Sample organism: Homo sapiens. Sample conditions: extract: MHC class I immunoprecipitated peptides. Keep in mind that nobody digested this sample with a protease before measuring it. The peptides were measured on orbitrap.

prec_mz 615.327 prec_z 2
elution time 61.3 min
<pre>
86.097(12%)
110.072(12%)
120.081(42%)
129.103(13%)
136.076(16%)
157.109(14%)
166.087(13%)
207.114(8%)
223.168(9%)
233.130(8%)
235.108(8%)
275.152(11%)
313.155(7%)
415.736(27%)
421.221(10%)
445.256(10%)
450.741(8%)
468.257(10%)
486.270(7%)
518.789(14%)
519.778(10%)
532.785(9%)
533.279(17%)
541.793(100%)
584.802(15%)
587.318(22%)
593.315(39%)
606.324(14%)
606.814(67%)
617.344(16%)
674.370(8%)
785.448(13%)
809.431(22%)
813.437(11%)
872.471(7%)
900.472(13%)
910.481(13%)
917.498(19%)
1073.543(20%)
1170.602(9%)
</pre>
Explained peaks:
  166.087 y1 +F
  313.155 y2 +F
  809.431 y7
  910.481 y8 +T
  1073.543 y9 +Y
  421.221 b3 +RYT
  617.344 b5 +PV
  674.370 b6 +G
  415.736 b7^2+ +R
  917.498 b8 +S
  532.785 b9^2+ +F
  813.437 b7-NH3
  900.472 b8-NH3
  450.741 b8-NH3^2+
  606.324 p-H2O^2+
  606.814 p-NH3^2+
  207.114 internal SF-CO
  235.108 internal SF
  120.081 imm. F
  136.076 imm. Y
Shortlist:
#1 RYTPVGRSFF (firm, 99%)
Calculated mass: 1228.6353 Da
Backbone bonds with an ion: 8 of 9
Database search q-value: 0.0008
Stretches of unproven order: P4-V5